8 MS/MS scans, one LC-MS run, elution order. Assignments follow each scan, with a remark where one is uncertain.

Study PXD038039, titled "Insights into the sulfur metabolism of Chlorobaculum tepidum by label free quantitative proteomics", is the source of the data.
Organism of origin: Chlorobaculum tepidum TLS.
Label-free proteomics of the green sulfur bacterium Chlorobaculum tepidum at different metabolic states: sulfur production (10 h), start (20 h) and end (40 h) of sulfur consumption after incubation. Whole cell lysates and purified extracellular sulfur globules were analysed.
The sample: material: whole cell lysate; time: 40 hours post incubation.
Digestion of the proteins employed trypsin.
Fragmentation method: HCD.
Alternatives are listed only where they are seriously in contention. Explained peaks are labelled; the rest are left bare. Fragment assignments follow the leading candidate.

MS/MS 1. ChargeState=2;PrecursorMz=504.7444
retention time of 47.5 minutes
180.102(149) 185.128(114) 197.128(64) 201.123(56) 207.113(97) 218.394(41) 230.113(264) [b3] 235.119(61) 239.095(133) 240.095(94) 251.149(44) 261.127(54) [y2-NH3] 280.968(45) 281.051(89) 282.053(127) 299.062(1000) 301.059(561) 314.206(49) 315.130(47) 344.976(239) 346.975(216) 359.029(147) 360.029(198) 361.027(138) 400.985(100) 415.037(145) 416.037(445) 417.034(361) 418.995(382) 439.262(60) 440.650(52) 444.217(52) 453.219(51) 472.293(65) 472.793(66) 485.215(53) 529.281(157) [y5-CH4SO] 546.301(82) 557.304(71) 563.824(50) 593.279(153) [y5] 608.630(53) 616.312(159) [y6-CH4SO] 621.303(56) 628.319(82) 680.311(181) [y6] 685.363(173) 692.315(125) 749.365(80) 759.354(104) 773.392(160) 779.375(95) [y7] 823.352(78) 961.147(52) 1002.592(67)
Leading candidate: TGAVSPAM(+15.99)MK (about even, 55%); TGAVSPAMM(+15.99)K (less likely, 35%)
The site of the modification is ambiguous.

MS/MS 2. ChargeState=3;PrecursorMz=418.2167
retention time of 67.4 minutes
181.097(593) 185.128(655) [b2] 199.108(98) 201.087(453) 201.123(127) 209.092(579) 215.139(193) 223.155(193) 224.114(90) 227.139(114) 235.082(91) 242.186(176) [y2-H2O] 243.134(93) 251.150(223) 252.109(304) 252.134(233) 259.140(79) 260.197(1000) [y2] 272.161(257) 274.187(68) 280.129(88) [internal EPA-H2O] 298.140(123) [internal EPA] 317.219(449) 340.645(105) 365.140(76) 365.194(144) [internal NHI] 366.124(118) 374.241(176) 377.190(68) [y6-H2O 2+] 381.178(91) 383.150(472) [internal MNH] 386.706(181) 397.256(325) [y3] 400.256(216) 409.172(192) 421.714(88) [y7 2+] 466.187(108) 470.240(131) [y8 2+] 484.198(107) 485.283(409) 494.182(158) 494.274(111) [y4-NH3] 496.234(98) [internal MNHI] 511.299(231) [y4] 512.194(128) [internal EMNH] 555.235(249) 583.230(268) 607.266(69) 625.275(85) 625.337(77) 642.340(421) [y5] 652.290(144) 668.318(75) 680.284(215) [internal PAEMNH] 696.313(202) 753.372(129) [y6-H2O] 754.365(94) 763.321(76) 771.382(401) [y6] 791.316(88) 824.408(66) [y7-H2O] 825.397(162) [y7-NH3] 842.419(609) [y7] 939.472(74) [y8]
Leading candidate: AIEPAEMNHIK (almost certain, 99%)
Mods: none
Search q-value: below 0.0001

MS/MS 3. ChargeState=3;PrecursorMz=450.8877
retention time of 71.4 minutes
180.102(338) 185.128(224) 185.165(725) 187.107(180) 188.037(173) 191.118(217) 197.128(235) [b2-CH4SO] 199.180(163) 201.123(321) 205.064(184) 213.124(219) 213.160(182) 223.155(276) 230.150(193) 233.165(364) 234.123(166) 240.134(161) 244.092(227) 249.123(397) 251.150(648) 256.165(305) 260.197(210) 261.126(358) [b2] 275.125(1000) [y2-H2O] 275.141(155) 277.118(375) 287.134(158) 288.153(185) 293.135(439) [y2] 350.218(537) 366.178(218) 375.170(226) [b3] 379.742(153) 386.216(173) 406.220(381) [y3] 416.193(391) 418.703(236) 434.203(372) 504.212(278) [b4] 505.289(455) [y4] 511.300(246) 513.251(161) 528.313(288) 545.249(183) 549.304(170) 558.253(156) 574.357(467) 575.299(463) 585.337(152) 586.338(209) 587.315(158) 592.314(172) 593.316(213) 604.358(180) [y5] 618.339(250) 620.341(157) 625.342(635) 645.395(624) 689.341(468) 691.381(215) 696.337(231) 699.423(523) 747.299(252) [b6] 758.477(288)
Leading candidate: LM(+15.99)NEQDVVIHH (highly likely, 90%)
Mods: oxidation on M2
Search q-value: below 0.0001

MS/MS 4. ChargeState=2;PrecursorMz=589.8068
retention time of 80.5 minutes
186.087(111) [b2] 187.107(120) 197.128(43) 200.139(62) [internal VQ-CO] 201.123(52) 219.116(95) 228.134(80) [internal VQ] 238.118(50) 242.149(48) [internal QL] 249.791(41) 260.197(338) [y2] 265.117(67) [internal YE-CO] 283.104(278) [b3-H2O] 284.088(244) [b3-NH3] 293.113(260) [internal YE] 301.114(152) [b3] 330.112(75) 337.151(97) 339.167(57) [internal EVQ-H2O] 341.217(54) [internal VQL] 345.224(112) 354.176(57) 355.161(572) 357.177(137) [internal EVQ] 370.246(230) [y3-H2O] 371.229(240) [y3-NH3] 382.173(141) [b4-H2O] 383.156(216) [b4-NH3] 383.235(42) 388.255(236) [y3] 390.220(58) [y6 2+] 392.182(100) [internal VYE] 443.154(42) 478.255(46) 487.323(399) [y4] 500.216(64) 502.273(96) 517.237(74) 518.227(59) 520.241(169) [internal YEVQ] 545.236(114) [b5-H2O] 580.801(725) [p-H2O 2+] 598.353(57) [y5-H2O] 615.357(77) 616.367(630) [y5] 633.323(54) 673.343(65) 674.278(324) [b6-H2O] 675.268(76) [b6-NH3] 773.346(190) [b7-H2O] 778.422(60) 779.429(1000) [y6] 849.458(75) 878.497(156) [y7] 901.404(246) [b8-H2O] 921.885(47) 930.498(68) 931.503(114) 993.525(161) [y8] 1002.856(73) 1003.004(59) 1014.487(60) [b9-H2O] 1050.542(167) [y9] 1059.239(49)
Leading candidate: QGDVYEVQLK (almost certain, 99%)
Mods: none
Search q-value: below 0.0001

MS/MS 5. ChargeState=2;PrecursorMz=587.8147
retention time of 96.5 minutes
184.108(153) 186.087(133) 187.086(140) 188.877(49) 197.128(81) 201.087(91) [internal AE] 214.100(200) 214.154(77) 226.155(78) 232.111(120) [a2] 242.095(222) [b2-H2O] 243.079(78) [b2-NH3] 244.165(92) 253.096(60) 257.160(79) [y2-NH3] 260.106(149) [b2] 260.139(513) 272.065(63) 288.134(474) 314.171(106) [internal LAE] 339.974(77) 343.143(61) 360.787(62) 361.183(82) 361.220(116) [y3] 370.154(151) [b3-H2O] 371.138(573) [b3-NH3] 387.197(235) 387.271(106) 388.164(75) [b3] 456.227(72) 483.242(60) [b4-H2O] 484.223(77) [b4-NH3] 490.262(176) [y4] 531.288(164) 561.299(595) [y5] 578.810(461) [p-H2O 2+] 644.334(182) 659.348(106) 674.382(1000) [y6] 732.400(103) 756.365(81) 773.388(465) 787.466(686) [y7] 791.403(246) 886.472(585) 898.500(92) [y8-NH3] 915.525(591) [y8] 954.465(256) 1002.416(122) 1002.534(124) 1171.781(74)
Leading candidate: QMQILAESVR (almost certain, 99%)
Mods: none
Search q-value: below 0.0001
Further peaks fit a co-eluting peptide: TWLNQGLADR, 2+, precursor 587.30. Ions: b2 288.134, y3 361.183, y5 531.288, y6 659.348, y7 773.388, y8 886.472

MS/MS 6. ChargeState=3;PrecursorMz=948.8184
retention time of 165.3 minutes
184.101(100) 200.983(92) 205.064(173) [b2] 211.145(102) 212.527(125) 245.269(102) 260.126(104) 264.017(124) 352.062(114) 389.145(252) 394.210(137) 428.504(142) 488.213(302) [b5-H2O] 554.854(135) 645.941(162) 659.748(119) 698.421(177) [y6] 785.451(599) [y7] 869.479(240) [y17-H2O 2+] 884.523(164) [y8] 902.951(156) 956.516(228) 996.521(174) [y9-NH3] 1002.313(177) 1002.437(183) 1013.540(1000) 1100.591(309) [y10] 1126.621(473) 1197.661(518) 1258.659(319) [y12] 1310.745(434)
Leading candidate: M(+15.99)GITSPM(+15.99)QPNLSIALGTSEVSPLELAR (about even, 60%)

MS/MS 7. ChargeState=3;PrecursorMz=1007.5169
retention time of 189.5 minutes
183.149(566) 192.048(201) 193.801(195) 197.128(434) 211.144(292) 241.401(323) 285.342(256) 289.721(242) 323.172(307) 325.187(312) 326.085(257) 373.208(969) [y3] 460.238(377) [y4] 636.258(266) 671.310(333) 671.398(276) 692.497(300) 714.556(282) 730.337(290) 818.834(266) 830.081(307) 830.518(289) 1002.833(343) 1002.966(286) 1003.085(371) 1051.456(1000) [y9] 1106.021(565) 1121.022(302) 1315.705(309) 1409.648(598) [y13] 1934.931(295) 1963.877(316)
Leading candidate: MLENEEIKTIILALGTSIGEEEFSPEK (about even, 60%)

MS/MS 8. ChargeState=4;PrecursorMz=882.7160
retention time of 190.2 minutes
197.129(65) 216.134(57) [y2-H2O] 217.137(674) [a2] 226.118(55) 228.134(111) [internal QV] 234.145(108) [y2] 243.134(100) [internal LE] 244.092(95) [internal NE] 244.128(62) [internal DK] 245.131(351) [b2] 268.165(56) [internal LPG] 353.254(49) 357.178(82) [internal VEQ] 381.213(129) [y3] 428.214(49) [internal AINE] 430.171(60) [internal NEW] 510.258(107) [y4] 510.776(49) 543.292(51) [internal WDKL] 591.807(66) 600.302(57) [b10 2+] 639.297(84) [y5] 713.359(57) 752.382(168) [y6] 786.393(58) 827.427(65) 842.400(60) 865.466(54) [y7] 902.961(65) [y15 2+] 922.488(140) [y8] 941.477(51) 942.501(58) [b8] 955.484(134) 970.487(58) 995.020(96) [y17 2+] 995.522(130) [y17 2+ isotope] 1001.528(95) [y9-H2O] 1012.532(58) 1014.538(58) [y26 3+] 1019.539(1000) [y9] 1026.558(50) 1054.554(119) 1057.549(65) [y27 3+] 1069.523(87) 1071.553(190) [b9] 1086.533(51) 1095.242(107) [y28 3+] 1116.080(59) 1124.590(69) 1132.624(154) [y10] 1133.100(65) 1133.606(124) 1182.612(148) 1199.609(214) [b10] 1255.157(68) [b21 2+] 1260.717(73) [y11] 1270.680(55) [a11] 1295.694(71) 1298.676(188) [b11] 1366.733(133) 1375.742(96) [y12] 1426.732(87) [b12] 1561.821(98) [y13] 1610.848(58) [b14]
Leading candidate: LMLEAERVEQVQLAINEWDKLPGILEEFSK (almost certain, 99%)
Mods: none
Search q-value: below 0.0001